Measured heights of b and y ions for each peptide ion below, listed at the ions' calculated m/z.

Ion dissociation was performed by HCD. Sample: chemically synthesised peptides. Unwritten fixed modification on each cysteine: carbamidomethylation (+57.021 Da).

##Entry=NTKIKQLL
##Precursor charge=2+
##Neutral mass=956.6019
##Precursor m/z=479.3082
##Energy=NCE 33
m/z,Relative intensity,assignment
132.1019,859,y1
216.0979,649,b2
245.1860,819,y2
293.1896,30,b5 2+
344.1928,290,b3
357.2189,320,b6 2+
371.7629,360,y6 2+
373.2445,260,y3
413.7609,549,b7 2+
422.2867,579,y7 2+
457.2769,719,b4
501.3395,739,y4
585.3719,370,b5
614.4236,789,y5
713.4304,559,b6
742.5186,999,y6
826.5145,170,b7
843.5662,190,y7

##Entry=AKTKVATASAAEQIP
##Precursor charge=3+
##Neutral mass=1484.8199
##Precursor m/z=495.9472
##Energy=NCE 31
m/z,Relative intensity,assignment
116.0706,999,y1
200.1394,50,b2
229.1547,60,y2
386.2398,20,b8 2+
429.7558,20,b9 2+
465.2744,140,b10 2+
500.7929,190,b11 2+
528.3504,30,b5
565.3142,220,b12 2+
599.3875,50,b6
629.3435,190,b13 2+
685.8856,30,b14 2+
700.4352,40,b7
771.4723,60,b8
858.5043,50,b9
929.5414,90,b10
1000.5786,130,b11
1129.6212,100,b12
1257.6797,70,b13

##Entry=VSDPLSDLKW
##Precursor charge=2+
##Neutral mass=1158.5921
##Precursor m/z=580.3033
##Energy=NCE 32
m/z,Relative intensity,assignment
187.1077,260,b2
205.0972,170,y1
302.1347,150,b3
333.1921,280,y2
399.1874,40,b4
429.7396,529,y7 2+
446.2762,200,y3
487.2531,80,y8 2+
512.2715,30,b5
561.3031,100,y4
599.3035,20,b6
648.3351,410,y5
714.3304,40,b7
761.4192,170,y6
827.4146,40,b8
858.4720,999,y7
973.4989,310,y8
1060.5310,360,y9

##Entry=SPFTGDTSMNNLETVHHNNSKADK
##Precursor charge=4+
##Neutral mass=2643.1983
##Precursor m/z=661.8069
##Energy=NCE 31
m/z,Relative intensity,assignment
147.1128,40,y1
185.0921,40,b2
262.1397,10,y2
332.1605,20,b3
333.1768,30,y3
433.2082,20,b4
457.2279,10,y8 2+
525.7574,50,y9 2+
575.2916,20,y10 2+
605.2566,30,b6
625.8154,60,y11 2+
662.3468,999,y6
690.3367,100,y12 2+
706.3043,20,b7
746.8788,50,y13 2+
776.3897,30,y7
793.3363,30,b8
803.9003,50,y14 2+
860.9217,40,y15 2+
913.4486,50,y8
924.3768,10,b9
926.4420,10,y16 2+
1038.4197,10,b10
1050.5076,30,y9

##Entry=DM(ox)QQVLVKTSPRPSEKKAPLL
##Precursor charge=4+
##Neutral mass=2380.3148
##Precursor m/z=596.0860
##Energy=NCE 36
m/z,Relative intensity,assignment
132.1019,310,y1
245.1860,210,y2
263.0696,490,b2
342.2387,999,y3
391.1282,120,b3
413.2758,220,y4
475.2804,20,y13 3+
517.9788,200,y14 3+
519.1868,160,b4
530.2788,40,b9 2+
541.3708,80,y5
551.0016,100,y15 3+
588.6962,190,y16 3+
618.2552,140,b5
618.3771,200,y11 2+
621.7191,170,y17 3+
661.8932,260,y12 2+
664.4052,260,y18 3+
707.0914,150,y19 3+
712.4170,849,y13 2+
731.3392,50,b6
776.4645,519,y14 2+
825.9987,280,y15 2+
882.5407,220,y16 2+
932.0750,90,y17 2+

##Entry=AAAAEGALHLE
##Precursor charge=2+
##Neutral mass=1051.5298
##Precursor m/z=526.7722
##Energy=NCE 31
m/z,Relative intensity,assignment
143.0815,999,b2
148.0604,310,y1
214.1186,799,b3
261.1445,80,y2
285.1557,230,b4
384.6980,40,y7 2+
398.2034,410,y3
414.1983,60,b5
420.2165,70,y8 2+
455.7351,50,y9 2+
471.2198,20,b6
491.2536,40,y10 2+
511.2875,140,y4
542.2569,20,b7
582.3246,100,y5
639.3461,729,y6
768.3887,599,y7
792.3999,30,b9
839.4258,509,y8
910.4629,370,y9
981.5000,20,y10

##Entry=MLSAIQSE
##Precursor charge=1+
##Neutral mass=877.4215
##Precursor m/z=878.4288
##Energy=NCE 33
m/z,Relative intensity,assignment
148.0604,182,y1
245.1318,787,b2
332.1638,469,b3
363.1510,242,y3
403.2010,999,b4
516.2850,212,b5

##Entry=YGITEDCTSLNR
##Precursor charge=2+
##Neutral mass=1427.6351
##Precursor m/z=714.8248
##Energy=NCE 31
m/z,Relative intensity,assignment
175.1190,70,y1
221.0921,290,b2
289.1619,100,y2
334.1761,80,b3
402.2459,50,y3
435.2238,60,b4
489.2780,150,y4
548.2404,40,y9 2+
564.2664,20,b5
590.3256,160,y5
604.7824,10,y10 2+
679.2933,10,b6
750.3563,340,y6
865.3832,559,y7
994.4258,529,y8
1095.4735,999,y9
1208.5576,60,y10
1265.5791,150,y11

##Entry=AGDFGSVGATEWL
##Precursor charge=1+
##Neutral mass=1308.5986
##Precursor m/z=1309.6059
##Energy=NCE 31
m/z,Relative intensity,assignment
129.0659,65,b2
132.1019,82,y1
244.0928,639,b3
318.1812,999,y2
391.1612,180,b4
447.2238,98,y3
448.1827,819,b5
535.2147,835,b6
548.2715,115,y4
634.2831,819,b7
691.3046,491,b8
762.3417,491,b9
775.3985,164,y7
863.3893,262,b10
992.4319,262,b11
1178.5112,98,b12

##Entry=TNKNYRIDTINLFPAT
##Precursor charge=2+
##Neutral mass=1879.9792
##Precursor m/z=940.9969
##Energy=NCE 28
m/z,Relative intensity,assignment
191.1026,40,y2
216.0979,20,b2
288.1554,999,y3
344.1928,10,b3
435.2238,190,y4
553.7831,10,b9 2+
610.3251,40,b10 2+
662.3508,10,y6
667.3466,330,b11 2+
723.8886,450,b12 2+
777.4002,20,b6
797.4229,420,b13 2+
833.4516,10,y14 2+
845.9492,60,b14 2+
881.4678,80,b15 2+
890.4843,20,b7
1005.5112,70,b8
1106.5588,30,b9
1219.6429,80,b10
1333.6859,70,b11
1446.7699,160,b12
1537.8009,20,y13
1593.8384,619,b13